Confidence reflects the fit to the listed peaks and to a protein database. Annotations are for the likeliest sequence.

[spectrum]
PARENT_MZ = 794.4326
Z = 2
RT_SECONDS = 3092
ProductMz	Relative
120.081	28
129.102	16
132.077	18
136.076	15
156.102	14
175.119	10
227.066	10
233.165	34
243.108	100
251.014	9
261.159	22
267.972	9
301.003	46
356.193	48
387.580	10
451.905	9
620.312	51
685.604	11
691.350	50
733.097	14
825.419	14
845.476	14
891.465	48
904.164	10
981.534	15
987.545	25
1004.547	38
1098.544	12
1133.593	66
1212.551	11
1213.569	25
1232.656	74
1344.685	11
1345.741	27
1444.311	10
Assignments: 175.119 [y1]; 620.312 [y6]; 691.350 [y7]; 891.465 [y8]; 1004.547 [y9]; 1133.593 [y10]; 1232.656 [y11]; 1345.741 [y12]; 243.108 [b2]; 356.193 [b3]; 120.081 [imm. F]
Suggested sequence: NQIVELK[+72.0211]APSGFGR
Match confidence: 90%
Theoretical neutral mass: 1586.8417 Da | Error: +5.7 ppm | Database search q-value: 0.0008 | Protein: Uncharacterized protein LOC113217885 (LOC113217885, A0A6J1TKB4) | Protein positions: 229-242 | Neutral mass: 1586.851 Da

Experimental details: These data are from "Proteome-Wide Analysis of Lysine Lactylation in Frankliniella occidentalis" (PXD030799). The sample analysed here came from Frankliniella sp. BIOUG14947-G11. Sample conditions: material: whole insect; extract: anti-lactyllysine immunoaffinity enrichment. The proteins were cleaved with trypsin. Instrument: Q Exactive HF; fragmentation: HCD.